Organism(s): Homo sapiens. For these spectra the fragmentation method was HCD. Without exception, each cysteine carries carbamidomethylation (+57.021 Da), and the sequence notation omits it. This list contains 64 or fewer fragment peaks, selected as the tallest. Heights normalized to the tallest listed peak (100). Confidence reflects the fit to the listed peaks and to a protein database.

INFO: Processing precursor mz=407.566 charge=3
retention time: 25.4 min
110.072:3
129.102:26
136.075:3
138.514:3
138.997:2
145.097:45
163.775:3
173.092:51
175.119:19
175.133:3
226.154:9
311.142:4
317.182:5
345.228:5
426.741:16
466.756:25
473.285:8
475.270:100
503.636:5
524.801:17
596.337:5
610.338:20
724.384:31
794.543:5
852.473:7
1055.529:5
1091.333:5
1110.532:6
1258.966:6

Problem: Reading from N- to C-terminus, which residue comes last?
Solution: R, arginine.

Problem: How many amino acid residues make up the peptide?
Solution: It contains 11 residues.

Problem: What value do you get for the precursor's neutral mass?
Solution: M = (m/z − 1.00728) × 3 = 1219.676 Da.

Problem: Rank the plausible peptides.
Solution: TAVPKNHQAVR - 0.99

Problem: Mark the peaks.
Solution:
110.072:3 [imm(H)]
129.102:26 [unassigned]
136.075:3 [unassigned]
138.514:3 [unassigned]
138.997:2 [unassigned]
145.097:45 [a2]
163.775:3 [unassigned]
173.092:51 [b2]
175.119:19 [y1]
175.133:3 [unassigned]
226.154:9 [PK internal]
311.142:4 [unassigned]
317.182:5 [y8^3]
345.228:5 [y3]
426.741:16 [y7^2]
466.756:25 [y8-17^2]
473.285:8 [y4]
475.270:100 [y8^2]
503.636:5 [unassigned]
524.801:17 [y9^2]
596.337:5 [unassigned]
610.338:20 [y5]
724.384:31 [y6]
794.543:5 [unassigned]
852.473:7 [y7]
1055.529:5 [unassigned]
1091.333:5 [unassigned]
1110.532:6 [unassigned]
1258.966:6 [unassigned]